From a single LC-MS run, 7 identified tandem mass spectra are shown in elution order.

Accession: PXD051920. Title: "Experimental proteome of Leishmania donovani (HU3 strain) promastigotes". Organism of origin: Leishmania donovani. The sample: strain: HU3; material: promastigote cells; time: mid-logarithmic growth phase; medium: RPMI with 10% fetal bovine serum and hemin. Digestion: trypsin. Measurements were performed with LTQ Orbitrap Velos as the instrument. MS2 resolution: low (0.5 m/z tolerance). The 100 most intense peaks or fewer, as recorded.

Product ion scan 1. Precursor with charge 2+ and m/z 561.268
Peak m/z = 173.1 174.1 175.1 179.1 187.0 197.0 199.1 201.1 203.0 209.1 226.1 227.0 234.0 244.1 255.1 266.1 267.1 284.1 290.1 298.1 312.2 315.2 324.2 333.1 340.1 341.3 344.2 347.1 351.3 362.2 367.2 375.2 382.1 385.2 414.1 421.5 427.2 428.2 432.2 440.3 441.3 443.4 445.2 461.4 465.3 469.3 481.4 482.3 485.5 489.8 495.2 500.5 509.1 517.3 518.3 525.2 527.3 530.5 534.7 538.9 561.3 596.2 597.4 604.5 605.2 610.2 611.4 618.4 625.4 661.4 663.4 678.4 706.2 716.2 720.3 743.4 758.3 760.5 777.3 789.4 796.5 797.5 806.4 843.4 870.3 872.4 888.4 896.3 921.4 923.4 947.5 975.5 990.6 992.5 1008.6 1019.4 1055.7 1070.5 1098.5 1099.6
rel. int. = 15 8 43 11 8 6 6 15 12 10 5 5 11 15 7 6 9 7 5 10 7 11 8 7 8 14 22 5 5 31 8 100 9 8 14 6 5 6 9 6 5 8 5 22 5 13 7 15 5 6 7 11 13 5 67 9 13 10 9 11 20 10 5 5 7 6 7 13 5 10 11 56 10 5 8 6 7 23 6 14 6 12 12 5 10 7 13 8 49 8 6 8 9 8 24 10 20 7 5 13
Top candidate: LSDQC[Carbamidomethyl]GVQSK
Est. probability: 99%
Elemental formula: C44H76N14O18S; Measured neutral mass: 1120.521 Da
Marked peaks: 234.0 is y2 +SK, 362.2 is y3 +Q, 518.3 is y5 +GV, 678.4 is y6 +C[Carbamidomethyl], 806.4 is y7 +Q, 921.4 is y8 +D, 1008.6 is y9 +S, 201.1 is b2 +LS, 760.5 is b7, 888.4 is b8 +Q, 975.5 is b9 +S, 344.2 is y3-H2O, 298.1 is b3-H2O, 427.2 is b4-NH3, 743.4 is b7-NH3, 870.3 is b8-H2O, 173.1 is a2, 461.4 is y4 or y8^2, 661.4 is b6 or y6-NH3

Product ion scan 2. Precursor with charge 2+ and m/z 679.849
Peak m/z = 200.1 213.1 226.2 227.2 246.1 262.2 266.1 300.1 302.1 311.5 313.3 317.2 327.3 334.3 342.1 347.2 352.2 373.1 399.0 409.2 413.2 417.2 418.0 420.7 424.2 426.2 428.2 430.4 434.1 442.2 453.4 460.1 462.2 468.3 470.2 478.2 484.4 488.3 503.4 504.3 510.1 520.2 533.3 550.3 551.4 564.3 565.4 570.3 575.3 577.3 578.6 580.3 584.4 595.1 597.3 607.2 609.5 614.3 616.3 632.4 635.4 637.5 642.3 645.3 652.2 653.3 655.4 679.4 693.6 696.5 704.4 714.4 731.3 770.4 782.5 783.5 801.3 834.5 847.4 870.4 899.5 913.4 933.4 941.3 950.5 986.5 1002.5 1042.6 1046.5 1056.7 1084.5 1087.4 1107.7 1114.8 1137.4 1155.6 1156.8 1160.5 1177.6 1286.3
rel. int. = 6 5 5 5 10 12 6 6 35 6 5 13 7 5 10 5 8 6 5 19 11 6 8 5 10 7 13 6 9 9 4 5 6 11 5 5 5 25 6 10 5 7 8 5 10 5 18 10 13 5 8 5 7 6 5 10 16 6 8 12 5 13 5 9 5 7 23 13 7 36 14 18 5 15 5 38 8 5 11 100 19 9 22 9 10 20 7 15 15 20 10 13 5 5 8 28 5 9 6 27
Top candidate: AAETSEDPQIIGK
Est. probability: 99%
Elemental formula: C57H95N15O23; Measured neutral mass: 1357.683 Da
Marked peaks: 317.2 is y3 +IGK, 430.4 is y4 +I, 655.4 is y6 +PQ, 770.4 is y7 +D, 899.5 is y8 +E, 986.5 is y9 +S, 373.1 is b4, 460.1 is b5 +S, 704.4 is b7 +ED, 801.3 is b8 +P, 1155.6 is b11 +QII, 442.2 is b5-H2O, 783.5 is b8-H2O, 1156.8 is b11 iso1

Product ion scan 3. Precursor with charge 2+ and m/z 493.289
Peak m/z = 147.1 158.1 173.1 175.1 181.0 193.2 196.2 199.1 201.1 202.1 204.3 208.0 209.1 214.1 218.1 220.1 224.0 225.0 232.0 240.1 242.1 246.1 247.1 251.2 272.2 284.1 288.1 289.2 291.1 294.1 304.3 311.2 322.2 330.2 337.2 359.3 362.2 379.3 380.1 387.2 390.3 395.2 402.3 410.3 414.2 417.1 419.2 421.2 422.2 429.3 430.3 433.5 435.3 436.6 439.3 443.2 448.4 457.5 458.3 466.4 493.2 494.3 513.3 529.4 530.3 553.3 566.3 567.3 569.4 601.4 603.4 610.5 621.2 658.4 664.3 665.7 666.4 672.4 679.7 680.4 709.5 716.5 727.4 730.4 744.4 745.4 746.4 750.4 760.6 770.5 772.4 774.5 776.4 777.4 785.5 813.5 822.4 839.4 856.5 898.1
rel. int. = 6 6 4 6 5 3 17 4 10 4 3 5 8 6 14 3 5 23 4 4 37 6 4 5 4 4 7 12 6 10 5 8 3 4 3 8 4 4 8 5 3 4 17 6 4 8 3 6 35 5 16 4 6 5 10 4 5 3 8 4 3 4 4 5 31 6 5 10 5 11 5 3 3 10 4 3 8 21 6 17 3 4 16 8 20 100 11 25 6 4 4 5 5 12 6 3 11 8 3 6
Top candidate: AEIAALQAAK
Est. probability: 99%
Elemental formula: C43H76N12O14; Measured neutral mass: 984.563 Da
Marked peaks: 147.1 is y1 +K, 218.1 is y2 +A, 289.2 is y3 +A, 530.3 is y5 +LQ, 601.4 is y6 +A, 672.4 is y7 +A, 785.5 is y8 +I, 201.1 is b2 +AE, 569.4 is b6, 839.4 is b9 +QAA, 272.2 is y3-NH3, 680.4 is b7-NH3, 750.4 is b8-H2O, 822.4 is b9-NH3, 173.1 is a2

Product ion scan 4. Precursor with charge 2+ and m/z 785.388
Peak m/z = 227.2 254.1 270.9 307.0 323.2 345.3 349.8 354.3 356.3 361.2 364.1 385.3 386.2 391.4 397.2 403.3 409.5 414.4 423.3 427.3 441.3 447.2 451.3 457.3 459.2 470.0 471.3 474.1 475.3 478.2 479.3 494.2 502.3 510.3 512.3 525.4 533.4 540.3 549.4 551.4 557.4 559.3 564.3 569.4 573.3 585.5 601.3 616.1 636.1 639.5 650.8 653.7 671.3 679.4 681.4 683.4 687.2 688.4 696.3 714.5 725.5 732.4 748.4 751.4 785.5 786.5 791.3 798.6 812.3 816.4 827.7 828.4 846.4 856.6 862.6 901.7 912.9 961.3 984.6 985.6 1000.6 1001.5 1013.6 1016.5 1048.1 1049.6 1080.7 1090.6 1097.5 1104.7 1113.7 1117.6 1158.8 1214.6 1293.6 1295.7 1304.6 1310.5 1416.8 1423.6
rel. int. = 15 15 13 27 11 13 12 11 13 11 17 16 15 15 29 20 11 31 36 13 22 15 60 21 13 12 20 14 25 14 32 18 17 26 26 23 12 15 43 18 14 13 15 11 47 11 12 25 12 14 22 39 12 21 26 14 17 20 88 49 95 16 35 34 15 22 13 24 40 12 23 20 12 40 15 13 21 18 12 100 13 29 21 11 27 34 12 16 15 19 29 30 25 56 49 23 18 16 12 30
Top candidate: INQTQEMSSAGYIK
Est. probability: 99%
Elemental formula: C66H108N18O24S; Measured neutral mass: 1568.761 Da
Marked peaks: 423.3 is y3 +YIK, 551.4 is y5 +AG, 725.5 is y7 +SS, 856.6 is y8 +M, 985.6 is y9 +E, 1113.7 is y10 +Q, 1214.6 is y11 +T, 356.3 is b3 +INQ, 457.3 is b4 +T, 585.5 is b5 +Q, 714.5 is b6 +E, 1090.6 is b10, 1310.5 is b12 +GY, 1423.6 is b13 +I, 533.4 is y5-H2O, 696.3 is b6-H2O, 828.4 is b7-NH3, 1001.5 is b9-H2O, 557.4 is a5 or y10^2

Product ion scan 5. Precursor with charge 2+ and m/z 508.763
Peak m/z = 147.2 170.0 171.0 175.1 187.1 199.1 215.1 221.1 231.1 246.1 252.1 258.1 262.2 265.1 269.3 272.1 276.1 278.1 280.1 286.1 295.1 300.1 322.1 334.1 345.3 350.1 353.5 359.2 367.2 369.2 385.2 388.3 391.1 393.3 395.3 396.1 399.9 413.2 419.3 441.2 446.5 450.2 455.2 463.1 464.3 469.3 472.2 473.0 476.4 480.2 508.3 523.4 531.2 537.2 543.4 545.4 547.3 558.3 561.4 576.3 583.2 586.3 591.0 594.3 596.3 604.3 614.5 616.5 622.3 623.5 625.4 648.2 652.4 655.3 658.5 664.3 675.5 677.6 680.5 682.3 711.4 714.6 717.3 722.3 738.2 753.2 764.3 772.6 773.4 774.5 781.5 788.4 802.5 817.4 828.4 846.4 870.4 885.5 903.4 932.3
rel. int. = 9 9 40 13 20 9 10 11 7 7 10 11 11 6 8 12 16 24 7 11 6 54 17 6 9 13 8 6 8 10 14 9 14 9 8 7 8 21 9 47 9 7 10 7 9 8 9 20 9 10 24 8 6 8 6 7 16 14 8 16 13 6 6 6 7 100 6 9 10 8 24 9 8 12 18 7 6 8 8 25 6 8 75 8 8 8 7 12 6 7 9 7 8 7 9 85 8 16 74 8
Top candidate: LGELYYMK
Est. probability: 99%
Elemental formula: C48H73N9O13S; Measured neutral mass: 1015.511 Da
Marked peaks: 147.2 is y1 +K, 278.1 is y2 +M, 441.2 is y3 +Y, 604.3 is y4 +Y, 717.3 is y5 +L, 359.2 is y5^2, 846.4 is y6 +E, 903.4 is y7 +G, 171.0 is b2 +LG, 300.1 is b3 +E, 413.2 is b4 +L, 576.3 is b5 +Y, 870.4 is b7 +YM, 828.4 is y6-H2O, 558.3 is b5-H2O, 272.1 is a3

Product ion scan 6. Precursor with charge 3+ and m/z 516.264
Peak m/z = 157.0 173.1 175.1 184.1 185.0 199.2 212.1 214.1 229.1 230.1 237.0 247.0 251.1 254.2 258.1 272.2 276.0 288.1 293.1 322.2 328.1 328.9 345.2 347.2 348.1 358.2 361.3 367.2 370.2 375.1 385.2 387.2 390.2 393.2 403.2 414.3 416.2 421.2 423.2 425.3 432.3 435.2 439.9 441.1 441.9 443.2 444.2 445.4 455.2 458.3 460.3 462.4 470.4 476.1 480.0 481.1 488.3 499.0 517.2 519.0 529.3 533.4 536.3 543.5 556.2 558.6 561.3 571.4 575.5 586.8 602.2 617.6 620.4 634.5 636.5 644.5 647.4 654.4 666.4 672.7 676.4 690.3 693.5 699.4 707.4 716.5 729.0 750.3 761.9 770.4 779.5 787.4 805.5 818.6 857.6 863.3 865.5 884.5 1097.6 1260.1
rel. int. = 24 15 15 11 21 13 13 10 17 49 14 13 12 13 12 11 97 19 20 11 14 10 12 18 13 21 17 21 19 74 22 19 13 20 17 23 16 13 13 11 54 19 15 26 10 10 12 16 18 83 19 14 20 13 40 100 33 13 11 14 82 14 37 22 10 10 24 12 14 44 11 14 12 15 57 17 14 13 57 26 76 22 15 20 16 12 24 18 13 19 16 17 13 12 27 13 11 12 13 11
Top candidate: C[Carbamidomethyl]DVTYELHAAVLR
Est. probability: 99%
Elemental formula: C67H107N19O21S; Measured neutral mass: 1545.770 Da
Marked peaks: 175.1 is y1 +R, 288.1 is y2 +L, 387.2 is y3 +V, 458.3 is y4 +A, 529.3 is y5 +A, 666.4 is y6 +H, 779.5 is y7 +L, 390.2 is y7^2, 536.3 is y9^2 +YE, 586.8 is y10^2 +T, 636.5 is y11^2 +V, 276.0 is b2 +C[Carbamidomethyl]D, 375.1 is b3 +V, 476.1 is b4 +T, 370.2 is y3-NH3, 750.3 is b6-H2O, 432.3 is b7-H2O^2, 347.2 is a3

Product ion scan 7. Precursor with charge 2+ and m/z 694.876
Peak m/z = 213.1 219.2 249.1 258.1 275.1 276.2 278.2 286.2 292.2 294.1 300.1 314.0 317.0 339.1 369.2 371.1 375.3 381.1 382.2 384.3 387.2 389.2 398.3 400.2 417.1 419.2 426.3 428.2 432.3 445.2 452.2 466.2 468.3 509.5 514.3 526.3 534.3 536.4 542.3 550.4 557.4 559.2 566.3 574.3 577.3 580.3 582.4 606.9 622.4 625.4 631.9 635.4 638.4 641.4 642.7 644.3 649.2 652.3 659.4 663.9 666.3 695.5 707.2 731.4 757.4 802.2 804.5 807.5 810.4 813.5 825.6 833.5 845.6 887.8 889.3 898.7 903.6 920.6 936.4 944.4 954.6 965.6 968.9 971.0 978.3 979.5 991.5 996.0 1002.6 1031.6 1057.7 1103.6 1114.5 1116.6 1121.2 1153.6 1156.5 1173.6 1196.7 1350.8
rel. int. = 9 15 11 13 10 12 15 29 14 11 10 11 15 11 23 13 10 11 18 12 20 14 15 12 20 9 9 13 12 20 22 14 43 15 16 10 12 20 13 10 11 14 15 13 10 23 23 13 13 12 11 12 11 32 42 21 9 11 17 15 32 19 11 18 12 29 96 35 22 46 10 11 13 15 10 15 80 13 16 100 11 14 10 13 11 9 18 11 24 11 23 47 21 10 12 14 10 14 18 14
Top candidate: VWTVVYDHLTR
Est. probability: 99%
Elemental formula: C65H97N17O17; Measured neutral mass: 1387.737 Da
Marked peaks: 276.2 is y2 +TR, 389.2 is y3 +L, 526.3 is y4 +H, 641.4 is y5 +D, 804.5 is y6 +Y, 903.6 is y7 +V, 1002.6 is y8 +V, 1103.6 is y9 +T, 286.2 is b2 +VW, 387.2 is b3 +T, 369.2 is b3-H2O, 468.3 is b4-H2O